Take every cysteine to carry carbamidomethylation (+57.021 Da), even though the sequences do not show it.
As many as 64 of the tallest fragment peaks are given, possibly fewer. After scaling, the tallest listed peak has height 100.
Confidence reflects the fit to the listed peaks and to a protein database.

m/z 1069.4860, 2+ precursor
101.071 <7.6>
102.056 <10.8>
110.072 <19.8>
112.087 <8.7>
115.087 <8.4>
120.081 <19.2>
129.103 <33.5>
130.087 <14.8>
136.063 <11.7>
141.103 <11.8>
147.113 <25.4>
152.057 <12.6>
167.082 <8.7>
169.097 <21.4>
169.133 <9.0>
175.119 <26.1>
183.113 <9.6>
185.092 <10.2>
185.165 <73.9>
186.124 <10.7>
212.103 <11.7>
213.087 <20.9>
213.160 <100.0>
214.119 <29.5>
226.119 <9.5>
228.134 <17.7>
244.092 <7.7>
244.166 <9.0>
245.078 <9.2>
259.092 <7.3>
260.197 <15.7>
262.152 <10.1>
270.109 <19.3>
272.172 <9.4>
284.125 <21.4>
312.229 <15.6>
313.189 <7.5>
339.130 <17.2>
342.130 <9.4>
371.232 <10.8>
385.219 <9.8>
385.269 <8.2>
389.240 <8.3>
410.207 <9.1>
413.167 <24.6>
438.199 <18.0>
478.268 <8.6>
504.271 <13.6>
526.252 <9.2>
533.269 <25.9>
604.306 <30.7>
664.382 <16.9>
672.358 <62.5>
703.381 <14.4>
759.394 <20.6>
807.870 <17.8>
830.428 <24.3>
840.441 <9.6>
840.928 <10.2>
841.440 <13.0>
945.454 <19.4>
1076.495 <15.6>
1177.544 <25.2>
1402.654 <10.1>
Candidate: LVVNPDGS(ph)VTMDASPADEIK
Estimated confidence: 99%
Modifications: phosphorylation on S8
Elemental formula: C87H145N22O36PS
Calculated monoisotopic mass: 2136.9650 Da
Precursor mass error: -3.5 ppm
Explained intensity: 64%
Cleavages seen: 12 of 19
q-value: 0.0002
Protein match: Eukaryotic translation initiation factor 2 beta subunit (NCU04640, V5IMJ8)
Location: 24-43
Species: Neurospora crassa
Precursor neutral mass: 2136.957 Da
Residues the ladder does not order: L1-V2, N4-V9, P15-A16
Peak identities: 102.056 [immonium E] | 129.103 [y1-H2O] | 130.087 [y1-NH3] | 141.103 [internal PA-CO] | 147.113 [y1] | 167.082 [internal SP-H2O] | 169.097 [internal PA] | 185.092 [internal SP] | 185.165 [a2] | 186.124 [internal VN-CO] | 212.103 [internal NP] | 213.087 [internal PD] | 213.160 [b2] | 214.119 [internal VN] | 245.078 [internal DE] | 260.197 [y2] | 270.109 [internal PDG] | 284.125 [internal PAD] | 312.229 [b3] | 313.189 [internal VVN] | 371.232 [y3-H2O] | 389.240 [y3] | 413.167 [internal PADE] | 504.271 [y4] | 526.252 [internal PADEI] | 672.358 [y6] | 759.394 [y7] | 807.870 [y16-H3PO4^2] | 830.428 [y8] | 945.454 [y9] | 1076.495 [y10] | 1177.544 [y11] | 1402.654 [y14-H3PO4]

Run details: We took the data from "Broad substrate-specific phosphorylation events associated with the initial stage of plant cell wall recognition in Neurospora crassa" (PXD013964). In terms of species, the sample is from Neurospora crassa. Sample conditions: strain: FGSC 2489; genotype: wild type; medium: Vogel's salts, pre-grown on 2% sucrose; treatment: D-xylose; dose: 2 mM; time: 2 minute; extract: IMAC phosphopeptide enrichment. enzyme=trypsin. MS used: Q Exactive.